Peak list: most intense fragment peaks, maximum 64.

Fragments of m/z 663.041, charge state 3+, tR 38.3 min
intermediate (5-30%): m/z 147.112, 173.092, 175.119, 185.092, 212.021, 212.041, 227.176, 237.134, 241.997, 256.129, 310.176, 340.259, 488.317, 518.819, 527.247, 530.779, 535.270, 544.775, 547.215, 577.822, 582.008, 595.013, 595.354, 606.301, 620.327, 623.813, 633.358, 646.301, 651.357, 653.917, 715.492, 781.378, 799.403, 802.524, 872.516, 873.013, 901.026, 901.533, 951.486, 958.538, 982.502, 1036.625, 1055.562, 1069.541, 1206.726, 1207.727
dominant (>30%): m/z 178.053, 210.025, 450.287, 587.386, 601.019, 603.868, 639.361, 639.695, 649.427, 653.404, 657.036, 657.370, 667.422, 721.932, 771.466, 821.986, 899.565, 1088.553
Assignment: AN[+0.9840]GTTVHVGIHPSKVVITR
Match confidence: 99%
Modifications: deamidation on N2
Formula: C87H147N27O26
Calculated mass: 1986.1011 Da
Intensity explained: 64%
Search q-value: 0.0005
Neutral mass: 1986.101 Da
Stretches of unproven order: G9-I10, P12-K14, V16-T18
Fragment matches: 175.119 -> y1, 185.092 -> int. PS, 237.134 -> int. VH, 450.287 -> y8++, 488.317 -> y4, 518.819 -> y9++, 527.247 -> b6-H2O, 544.775 -> b11++, 582.008 -> y16+++, 587.386 -> y5, 595.354 -> y11-NH3++, 601.019 -> y17+++, 603.868 -> y11++, 639.361 -> y18+++, 639.695 -> y18+++ M+1, 653.404 -> y12++, 657.036 -> p-H2O+++, 657.370 -> p-NH3+++, 721.932 -> y13++, 771.466 -> y14++, 781.378 -> b8, 821.986 -> y15++, 872.516 -> y16++, 873.013 -> y16++ M+1, 899.565 -> y8, 901.026 -> y17++, 901.533 -> y17++ M+1, 951.486 -> b10, 958.538 -> y18++, 1036.625 -> y9, 1088.553 -> b11, 1206.726 -> y11, 1207.727 -> y11 M+1

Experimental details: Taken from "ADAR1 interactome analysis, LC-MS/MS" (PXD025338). Organism: Homo sapiens. The proteins had been digested by trypsin. Instrument used: Q Exactive. Fragmentation used: HCD.